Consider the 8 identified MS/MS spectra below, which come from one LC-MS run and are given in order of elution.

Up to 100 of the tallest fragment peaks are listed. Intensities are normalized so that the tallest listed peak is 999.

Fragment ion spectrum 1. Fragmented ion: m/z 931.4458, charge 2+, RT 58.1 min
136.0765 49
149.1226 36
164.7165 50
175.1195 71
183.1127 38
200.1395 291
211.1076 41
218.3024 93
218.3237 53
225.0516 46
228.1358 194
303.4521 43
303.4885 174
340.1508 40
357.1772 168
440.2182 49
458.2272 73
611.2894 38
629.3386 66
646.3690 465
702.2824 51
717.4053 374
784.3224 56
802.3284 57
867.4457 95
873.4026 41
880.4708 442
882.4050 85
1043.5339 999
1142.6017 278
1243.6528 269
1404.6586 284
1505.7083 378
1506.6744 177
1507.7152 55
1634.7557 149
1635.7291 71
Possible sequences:
1) NLETC[+58.0055]TVYYAPINFR [90%]
Neutral mass: 1860.877 Da
Annotation:
imm(Y)	136.0765
y1	175.1195
a2	200.1395
b2-NH3	211.1076
b2	228.1358
b3-NH3	340.1508
b3	357.1772
b4-H2O	440.2182
b4	458.2272
y5-NH3	629.3386
y5	646.3690
b6-H2O	702.2824
y6	717.4053
b7-NH3	802.3284
y7	880.4708
y8	1043.5339
y9	1142.6017
y10	1243.6528
y11	1404.6586
y12	1505.7083
y13	1634.7557

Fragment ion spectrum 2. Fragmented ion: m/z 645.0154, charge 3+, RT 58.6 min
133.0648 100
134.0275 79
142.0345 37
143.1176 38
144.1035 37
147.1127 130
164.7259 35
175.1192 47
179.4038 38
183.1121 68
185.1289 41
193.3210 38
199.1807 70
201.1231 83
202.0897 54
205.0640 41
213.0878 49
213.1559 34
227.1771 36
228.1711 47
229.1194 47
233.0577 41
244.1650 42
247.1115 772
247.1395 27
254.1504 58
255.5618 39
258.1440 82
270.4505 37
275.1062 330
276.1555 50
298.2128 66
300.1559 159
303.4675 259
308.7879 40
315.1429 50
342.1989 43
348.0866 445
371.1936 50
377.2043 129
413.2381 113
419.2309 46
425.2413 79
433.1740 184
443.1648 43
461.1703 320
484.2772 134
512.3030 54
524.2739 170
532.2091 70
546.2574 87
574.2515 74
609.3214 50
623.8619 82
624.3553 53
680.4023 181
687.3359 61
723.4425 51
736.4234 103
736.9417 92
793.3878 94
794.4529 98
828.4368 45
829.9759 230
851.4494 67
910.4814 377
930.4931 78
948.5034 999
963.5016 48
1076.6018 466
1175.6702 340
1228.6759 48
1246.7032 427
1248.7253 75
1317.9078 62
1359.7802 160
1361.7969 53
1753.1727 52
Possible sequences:
1) IC[+58.0055]ADIIAVKPDLVFTEK [90%]
Neutral mass: 1932.024 Da
Annotation:
y1	147.1127
int. IA	185.1289
int. II-CO	199.1807
int. DI-CO	201.1231
int. C[+58.0055]A-CO	205.0640
int. PD	213.0878
int. II	227.1771
int. VK	228.1711
int. DI	229.1194
int. C[+58.0055]A	233.0577
a2	247.1115
y2-H2O	258.1440
b2	275.1062
y2	276.1555
int. IIA	298.2128
int. ADI	300.1559
int. C[+58.0055]AD	348.0866
y3	377.2043
int. ADII	413.2381
int. PDLV	425.2413
a4	433.1740
b4-H2O	443.1648
b4	461.1703
y4	524.2739
a5	546.2574
b5	574.2515
y11++	623.8619
y12++	680.4023
b6	687.3359
y6	736.4234
y13++	736.9417
y14++	794.4529
y15++	829.9759
y7	851.4494
y16++	910.4814
y8-H2O	930.4931
y8	948.5034
y9	1076.6018
y10	1175.6702
y11	1246.7032
y12	1359.7802

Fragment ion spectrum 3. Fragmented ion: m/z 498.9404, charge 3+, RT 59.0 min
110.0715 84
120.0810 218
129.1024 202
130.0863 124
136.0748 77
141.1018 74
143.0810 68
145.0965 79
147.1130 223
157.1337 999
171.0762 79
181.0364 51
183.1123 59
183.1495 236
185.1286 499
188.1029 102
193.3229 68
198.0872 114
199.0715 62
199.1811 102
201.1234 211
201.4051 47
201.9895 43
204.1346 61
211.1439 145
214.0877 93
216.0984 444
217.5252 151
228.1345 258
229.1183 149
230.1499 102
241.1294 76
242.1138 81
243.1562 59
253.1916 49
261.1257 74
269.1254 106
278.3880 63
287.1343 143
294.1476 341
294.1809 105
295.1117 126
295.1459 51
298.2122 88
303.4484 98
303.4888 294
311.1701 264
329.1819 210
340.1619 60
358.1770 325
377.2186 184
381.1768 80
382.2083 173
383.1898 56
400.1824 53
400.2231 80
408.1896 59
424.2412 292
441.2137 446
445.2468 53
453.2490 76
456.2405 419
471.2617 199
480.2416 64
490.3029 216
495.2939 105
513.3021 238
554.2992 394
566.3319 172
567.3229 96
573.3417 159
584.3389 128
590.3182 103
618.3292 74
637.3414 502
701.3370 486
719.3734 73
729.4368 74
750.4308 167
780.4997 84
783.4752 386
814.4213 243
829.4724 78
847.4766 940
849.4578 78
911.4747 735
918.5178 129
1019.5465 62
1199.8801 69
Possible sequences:
1) ALINTAPLM[Oxidation]IFM[Oxidation]K [99%]
Error: +0.5 ppm
Bond coverage: 10 of 12
Neutral mass: 1493.799 Da
Annotation:
imm(F)	120.0810
y1-H2O	129.1024
y1-NH3	130.0863
y1	147.1130
a2	157.1337
b2	185.1286
y2-CH4SO	230.1499
int. NTA-H2O	269.1254
int. NTA	287.1343
y2	294.1476
b3	298.2122
int. INT-H2O	311.1701
int. INT	329.1819
int. PLM[Oxidation]	358.1770
y3-CH4SO	377.2186
y7-CH4SO++	424.2412
y3	441.2137
y7++	456.2405
int. PLM[Oxidation]I	471.2617
y4-CH4SO	490.3029
b5-H2O	495.2939
b5	513.3021
y4	554.2992
b6-H2O	566.3319
b6	584.3389
int. PLM[Oxidation]IF	618.3292
y5-CH4SO	637.3414
y5	701.3370
y6	814.4213
y7-CH4SO	847.4766
y7	911.4747
y8-CH4SO	918.5178

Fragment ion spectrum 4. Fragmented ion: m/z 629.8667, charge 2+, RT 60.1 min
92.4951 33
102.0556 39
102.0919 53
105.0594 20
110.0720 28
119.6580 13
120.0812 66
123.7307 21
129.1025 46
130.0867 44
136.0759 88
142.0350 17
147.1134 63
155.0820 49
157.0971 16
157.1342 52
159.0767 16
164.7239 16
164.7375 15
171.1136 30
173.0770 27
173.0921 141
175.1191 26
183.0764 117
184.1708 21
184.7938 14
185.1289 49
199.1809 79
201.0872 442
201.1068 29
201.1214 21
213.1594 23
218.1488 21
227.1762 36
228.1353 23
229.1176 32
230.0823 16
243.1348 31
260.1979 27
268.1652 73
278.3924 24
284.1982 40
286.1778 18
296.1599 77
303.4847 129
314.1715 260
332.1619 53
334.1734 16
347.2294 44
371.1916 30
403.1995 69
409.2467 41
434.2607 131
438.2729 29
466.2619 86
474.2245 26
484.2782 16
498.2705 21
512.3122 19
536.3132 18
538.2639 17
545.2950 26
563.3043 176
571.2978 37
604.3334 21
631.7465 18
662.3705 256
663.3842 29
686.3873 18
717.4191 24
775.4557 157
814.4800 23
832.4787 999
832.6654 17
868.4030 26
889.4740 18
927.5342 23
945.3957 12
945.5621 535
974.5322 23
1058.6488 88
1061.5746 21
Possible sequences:
1) EAILGLVESSLK [99%]
Error: +0.7 ppm
Bond coverage: 10 of 11
Neutral mass: 1257.719 Da
Annotation:
a1	102.0556
y1-H2O	129.1025
y1-NH3	130.0867
y1	147.1134
int. AI-CO	157.1342
int. LG	171.1136
a2	173.0921
b2-H2O	183.0764
int. AI	185.1289
int. IL-CO	199.1809
b2	201.0872
int. LV	213.1594
int. IL	227.1762
int. VE	229.1176
y2	260.1979
int. ILG	284.1982
a3	286.1778
b3-H2O	296.1599
b3	314.1715
y3	347.2294
b4-H2O	409.2467
y4	434.2607
b5-H2O	466.2619
b5	484.2782
y5-H2O	545.2950
y5	563.3043
y6	662.3705
y7	775.4557
y8	832.4787
y9	945.5621
y10	1058.6488

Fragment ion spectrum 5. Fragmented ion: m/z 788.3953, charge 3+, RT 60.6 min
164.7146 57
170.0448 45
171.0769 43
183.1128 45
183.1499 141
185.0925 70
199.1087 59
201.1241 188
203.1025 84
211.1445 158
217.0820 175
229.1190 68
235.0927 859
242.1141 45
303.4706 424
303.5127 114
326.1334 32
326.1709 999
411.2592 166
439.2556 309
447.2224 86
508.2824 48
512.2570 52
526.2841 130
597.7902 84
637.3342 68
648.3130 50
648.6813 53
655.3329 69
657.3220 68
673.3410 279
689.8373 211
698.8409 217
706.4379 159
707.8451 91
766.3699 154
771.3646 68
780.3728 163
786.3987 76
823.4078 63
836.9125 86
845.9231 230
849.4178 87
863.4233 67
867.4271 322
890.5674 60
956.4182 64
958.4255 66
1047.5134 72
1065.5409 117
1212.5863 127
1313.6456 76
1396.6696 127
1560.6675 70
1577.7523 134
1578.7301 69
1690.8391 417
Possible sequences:
1) KHEELETPTFTTYIPIDISE [99%]
Error: +2.6 ppm
Bond coverage: 10 of 19
Neutral mass: 2362.164 Da
Annotation:
int. IS-H2O	183.1128
int. IP-CO	183.1499
int. TT-H2O	185.0925
int. TP	199.1087
int. IS	201.1241
int. TT	203.1025
int. IP	211.1445
y2-H2O	217.0820
int. ID	229.1190
y2	235.0927
int. PID	326.1709
int. IPID	439.2556
int. TPTF	447.2224
b10-H2O++	597.7902
b5	637.3342
b11-H2O++	648.3130
y6-H2O	655.3329
b11++	657.3220
y6	673.3410
b12-H2O++	698.8409
b12++	707.8451
b6	766.3699
b13-H2O++	780.3728
b14-H2O++	836.9125
b14++	845.9231
b7-H2O	849.4178
b7	867.4271
b9-H2O	1047.5134
b9	1065.5409
b10	1212.5863
b11	1313.6456
b12-H2O	1396.6696
b13	1577.7523
b14	1690.8391

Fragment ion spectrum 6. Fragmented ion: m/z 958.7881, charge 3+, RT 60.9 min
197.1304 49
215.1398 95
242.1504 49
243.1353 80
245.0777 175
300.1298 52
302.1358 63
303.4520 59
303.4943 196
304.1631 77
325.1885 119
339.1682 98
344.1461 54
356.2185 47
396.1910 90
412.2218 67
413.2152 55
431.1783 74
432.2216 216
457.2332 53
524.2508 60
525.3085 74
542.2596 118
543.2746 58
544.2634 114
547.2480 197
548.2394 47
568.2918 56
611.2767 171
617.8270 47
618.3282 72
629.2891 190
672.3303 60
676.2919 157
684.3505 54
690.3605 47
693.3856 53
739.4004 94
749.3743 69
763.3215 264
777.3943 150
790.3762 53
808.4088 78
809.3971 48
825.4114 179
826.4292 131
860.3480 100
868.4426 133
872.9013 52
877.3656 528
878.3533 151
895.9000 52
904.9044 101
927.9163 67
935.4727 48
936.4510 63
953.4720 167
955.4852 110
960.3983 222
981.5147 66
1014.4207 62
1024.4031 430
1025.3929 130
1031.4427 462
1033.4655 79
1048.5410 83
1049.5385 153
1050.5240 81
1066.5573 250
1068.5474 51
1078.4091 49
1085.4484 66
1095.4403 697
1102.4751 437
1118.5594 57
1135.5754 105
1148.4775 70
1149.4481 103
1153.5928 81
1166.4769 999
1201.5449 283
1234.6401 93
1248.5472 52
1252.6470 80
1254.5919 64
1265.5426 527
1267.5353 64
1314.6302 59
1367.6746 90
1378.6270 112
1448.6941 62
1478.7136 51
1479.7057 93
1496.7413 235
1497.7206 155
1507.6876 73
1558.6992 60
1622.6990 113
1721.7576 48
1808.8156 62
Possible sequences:
1) ELNGQSPVQLSVDEIVAAM[Oxidation]NSEDQER [99%]
Error: +2.6 ppm
Bond coverage: 20 of 25
Neutral mass: 2873.342 Da
Annotation:
int. PV	197.1304
a2	215.1398
int. QL	242.1504
b2	243.1353
int. DE	245.0777
int. NGQ	300.1298
int. SVD	302.1358
y2	304.1631
int. PVQ	325.1885
b3-H2O	339.1682
int. VDE	344.1461
b4-H2O	396.1910
int. QSPV	412.2218
int. LNGQ	413.2152
int. SVDE	431.1783
y3	432.2216
int. VDEI	457.2332
b5-H2O	524.2508
int. PVQLS	525.3085
b5	542.2596
y4	547.2480
b6-H2O	611.2767
b6	629.2891
y5	676.2919
y6	763.3215
b8	825.4114
y7-NH3	860.3480
y16-CH4SO++	872.9013
y7	877.3656
y16-H2O++	895.9000
y16++	904.9044
b9-H2O	935.4727
b9-NH3	936.4510
b9	953.4720
y8-CH4SO	960.3983
y8	1024.4031
y9-CH4SO	1031.4427
b10-H2O	1048.5410
b10-NH3	1049.5385
b10	1066.5573
y9-NH3	1078.4091
y9	1095.4403
y10-CH4SO	1102.4751
b11-H2O	1135.5754
y10-H2O	1148.4775
y10-NH3	1149.4481
b11	1153.5928
y10	1166.4769
y11-CH4SO	1201.5449
b12-H2O	1234.6401
b12	1252.6470
y11	1265.5426
y12-CH4SO	1314.6302
b13	1367.6746
y12	1378.6270
b14-H2O	1478.7136
b14-NH3	1479.7057
b14	1496.7413
y13	1507.6876
y14-CH4SO	1558.6992
y14	1622.6990
y15	1721.7576
y16	1808.8156

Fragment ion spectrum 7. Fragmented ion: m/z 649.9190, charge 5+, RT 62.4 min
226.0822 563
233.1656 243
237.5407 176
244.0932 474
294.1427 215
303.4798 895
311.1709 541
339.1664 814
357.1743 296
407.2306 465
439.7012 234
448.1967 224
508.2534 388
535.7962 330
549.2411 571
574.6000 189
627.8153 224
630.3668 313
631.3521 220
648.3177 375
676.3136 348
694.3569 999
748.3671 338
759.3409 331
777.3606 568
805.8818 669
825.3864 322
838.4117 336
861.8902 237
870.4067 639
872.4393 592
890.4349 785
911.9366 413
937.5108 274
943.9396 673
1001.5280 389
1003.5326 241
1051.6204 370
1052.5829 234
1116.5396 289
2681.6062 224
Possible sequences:
1) ENIIFYHDLTLFEDELHDHGISVM[Oxidation]SVR [90%]
Error: +2.7 ppm
Bond coverage: 10 of 26
Neutral mass: 3244.559 Da
Annotation:
b2-H2O	226.0822
b2	244.0932
b3-H2O	339.1664
b3	357.1743
int. FYH	448.1967
y4	508.2534
y6	694.3569
y13++	748.3671
y14++	805.8818
y15-NH3++	861.8902
y15++	870.4067
y16-CH4SO++	911.9366
y16++	943.9396
y9	1001.5280
y10	1116.5396

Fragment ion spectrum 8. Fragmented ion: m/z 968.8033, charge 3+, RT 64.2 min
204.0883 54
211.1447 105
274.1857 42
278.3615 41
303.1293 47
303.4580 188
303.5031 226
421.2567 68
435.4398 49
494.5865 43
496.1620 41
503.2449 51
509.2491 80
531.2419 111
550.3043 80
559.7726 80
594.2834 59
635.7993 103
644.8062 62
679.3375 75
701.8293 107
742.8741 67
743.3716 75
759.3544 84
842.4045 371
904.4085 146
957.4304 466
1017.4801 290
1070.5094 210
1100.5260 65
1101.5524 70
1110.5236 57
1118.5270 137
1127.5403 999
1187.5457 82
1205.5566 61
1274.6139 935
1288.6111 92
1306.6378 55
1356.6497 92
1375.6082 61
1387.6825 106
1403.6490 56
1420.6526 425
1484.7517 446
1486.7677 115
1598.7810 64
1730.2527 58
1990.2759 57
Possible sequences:
1) M[Oxidation]VFHPEFLTSTNPLFGIDYEEFVR [99%]
Error: +1.4 ppm
Bond coverage: 17 of 23
Neutral mass: 2903.388 Da
Annotation:
int. PL	211.1447
y2	274.1857
int. STN	303.1293
y3	421.2567
a4	503.2449
b8++	509.2491
b4	531.2419
y4	550.3043
b9++	559.7726
b10-H2O++	594.2834
b11-H2O++	644.8062
y5	679.3375
b12-H2O++	701.8293
y12++	742.8741
y12++ isotope	743.3716
b13++	759.3544
y6	842.4045
b7	904.4085
y7	957.4304
b8	1017.4801
y8	1070.5094
b9-H2O	1100.5260
y9-NH3	1110.5236
b9	1118.5270
y9	1127.5403
b10-H2O	1187.5457
b10	1205.5566
y10	1274.6139
b11-H2O	1288.6111
b11	1306.6378
b23-H2O++	1356.6497
y11	1387.6825
b12-NH3	1403.6490
b12	1420.6526
y12	1484.7517
y13	1598.7810

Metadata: The sample comes from Drosophila melanogaster. Cells were separated with a subcellular protein fractionation kit with an adapted MNase step, then digested by iST with SP3. Peptides were run on nanoLC C18 with a 50-min gradient and DDA on a Q Exactive HF or Orbitrap Exploris 480. The sample: material: cultured cells; medium: Schneider's Drosophila medium; time: 48 h. The protein sample was treated with trypsin for digestion. Acquired on Q Exactive HF with HCD.